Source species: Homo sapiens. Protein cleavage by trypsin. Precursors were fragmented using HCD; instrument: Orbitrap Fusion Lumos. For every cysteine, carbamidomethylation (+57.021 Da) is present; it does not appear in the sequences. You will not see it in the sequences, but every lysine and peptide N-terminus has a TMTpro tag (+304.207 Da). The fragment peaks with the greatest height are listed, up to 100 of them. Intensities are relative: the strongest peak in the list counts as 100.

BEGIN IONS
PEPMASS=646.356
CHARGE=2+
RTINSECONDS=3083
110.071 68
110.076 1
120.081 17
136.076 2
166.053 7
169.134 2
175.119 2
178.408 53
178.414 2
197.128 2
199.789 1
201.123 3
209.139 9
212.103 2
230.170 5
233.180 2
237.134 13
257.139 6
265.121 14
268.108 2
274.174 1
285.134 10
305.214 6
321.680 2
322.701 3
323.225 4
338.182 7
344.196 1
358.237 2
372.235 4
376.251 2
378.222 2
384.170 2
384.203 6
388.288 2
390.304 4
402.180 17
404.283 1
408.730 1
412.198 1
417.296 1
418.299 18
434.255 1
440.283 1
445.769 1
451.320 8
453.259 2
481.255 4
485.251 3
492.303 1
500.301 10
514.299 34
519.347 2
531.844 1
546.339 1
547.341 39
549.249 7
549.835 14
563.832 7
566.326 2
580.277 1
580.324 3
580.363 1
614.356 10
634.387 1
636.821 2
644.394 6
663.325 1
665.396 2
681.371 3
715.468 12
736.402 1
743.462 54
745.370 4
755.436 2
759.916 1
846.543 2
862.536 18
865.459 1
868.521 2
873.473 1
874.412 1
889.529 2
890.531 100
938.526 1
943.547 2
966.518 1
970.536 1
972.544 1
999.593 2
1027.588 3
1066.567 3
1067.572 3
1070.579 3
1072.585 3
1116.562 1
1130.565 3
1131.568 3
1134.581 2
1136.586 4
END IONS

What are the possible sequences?
IEPVFHVM[+15.9949]
Posterior probability: 99%

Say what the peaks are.
- 110.071: H immonium
- 120.081: F immonium
- 166.053: y1
- 169.134: int PV-CO
- 197.128: int PV
- 201.123: y2-CH4SO
- 209.139: int HV-CO
- 237.134: int HV
- 257.139: int FH-CO
- 265.121: y2
- 285.134: int FH
- 305.214: whole tag
- 338.182: y3-CH4SO
- 344.196: int PVF
- 384.170: y3-H2O
- 384.203: int VFH
- 390.304: a1
- 402.180: y3
- 418.299: b1
- 481.255: int PVFH
- 485.251: y4-CH4SO
- 514.299: b6(2+)
- 519.347: a2
- 547.341: b2
- 549.249: y4
- 563.832: b7(2+)
- 580.324: int PVFHV
- 614.356: precursor-CH4SO(2+)
- 644.394: b3
- 681.371: y6-CH4SO
- 715.468: a4
- 743.462: b4
- 745.370: y6
- 862.536: a5
- 874.412: y7
- 890.531: b5
- 999.593: a6
- 1027.588: b6

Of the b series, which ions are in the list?
b1, b2, b3, b4, b5, b6 and b7.

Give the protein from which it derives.
BOS complex subunit NOMO1 (NOMO1, Q15155), residues 320 to 327; number of other genes with the same peptide: 2.

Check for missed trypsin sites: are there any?
The peptide contains none.